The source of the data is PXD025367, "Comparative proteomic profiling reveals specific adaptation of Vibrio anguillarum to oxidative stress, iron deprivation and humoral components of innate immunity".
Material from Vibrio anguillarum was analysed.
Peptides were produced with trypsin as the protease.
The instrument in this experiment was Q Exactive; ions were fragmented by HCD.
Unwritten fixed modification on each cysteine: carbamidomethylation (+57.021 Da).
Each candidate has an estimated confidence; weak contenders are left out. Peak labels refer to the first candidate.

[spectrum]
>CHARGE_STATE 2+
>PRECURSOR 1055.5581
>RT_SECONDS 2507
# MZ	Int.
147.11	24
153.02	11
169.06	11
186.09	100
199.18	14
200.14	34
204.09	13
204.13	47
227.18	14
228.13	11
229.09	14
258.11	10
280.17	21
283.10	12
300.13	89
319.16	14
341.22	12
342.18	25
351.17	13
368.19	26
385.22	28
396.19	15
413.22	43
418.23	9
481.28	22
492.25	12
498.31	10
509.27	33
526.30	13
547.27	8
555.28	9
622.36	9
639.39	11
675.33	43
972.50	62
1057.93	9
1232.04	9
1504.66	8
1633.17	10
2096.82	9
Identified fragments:
147.11  y1
204.13  y2
319.16  y3
418.23  y4
547.27  y5
675.33  y7
972.50  y10
186.09  b2
300.13  b3
413.22  b4
526.30  b5
639.39  b6
169.06  b2-NH3
283.10  b3-NH3
396.19  b4-NH3
509.27  b5-NH3
622.36  b6-NH3
385.22  a4
498.31  a5
199.18  int. IL-CO
200.14  int. NI-CO
227.18  int. IL
228.13  int. NI
229.09  int. NN
258.11  int. DAA
341.22  int. NIL
342.18  int. NNI
555.28  int. PSIGAE
Candidates:
* ANNILIIEDAAPSIGAEVDGK (99%)
Share of listed intensity explained: 82% | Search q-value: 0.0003 | Measured neutral mass: 2109.102 Da | Order not fixed by the main ion series: A1-N2, I7-A11, P12-I14, G15-A16